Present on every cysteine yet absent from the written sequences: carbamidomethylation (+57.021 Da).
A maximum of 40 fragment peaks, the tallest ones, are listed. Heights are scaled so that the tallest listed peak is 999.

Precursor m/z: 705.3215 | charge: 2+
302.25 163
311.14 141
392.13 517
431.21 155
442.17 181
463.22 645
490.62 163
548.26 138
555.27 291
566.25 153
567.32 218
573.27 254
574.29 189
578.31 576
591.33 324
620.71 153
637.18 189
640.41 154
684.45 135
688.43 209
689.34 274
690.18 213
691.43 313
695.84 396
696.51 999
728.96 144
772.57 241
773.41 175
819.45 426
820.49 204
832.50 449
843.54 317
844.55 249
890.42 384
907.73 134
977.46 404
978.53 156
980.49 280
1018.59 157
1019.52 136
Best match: GIMMSALQDAGCR
Assignment confidence: very strong, 99%
Modifications: only the fixed ones
Calculated mass: 1408.6261 Da
Cleavages seen: 7 of 12
Taxon: Cutibacterium granulosum
Measured neutral mass: 1408.628 Da
Order not fixed by the main ion series: G1-M3, L7-Q8, G11-R13
Fragment annotation: 302.25 b3, 392.13 y3, 463.22 y4, 573.27 b6-H2O, 578.31 y5, 591.33 b6, 689.34 y6-NH3, 696.51 p-H2O^2, 819.45 y7, 820.49 y7 M+1, 832.50 b8, 890.42 y8, 977.46 y9, 978.53 y9 M+1, 1018.59 b10

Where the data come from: Origin (species): Cutibacterium granulosum DSM 20700. Proteins were subjected to digestion with trypsin. Precursors were fragmented using CID; instrument: Orbitrap Fusion Lumos. The fragment scans are low resolution (about ±0.5 m/z).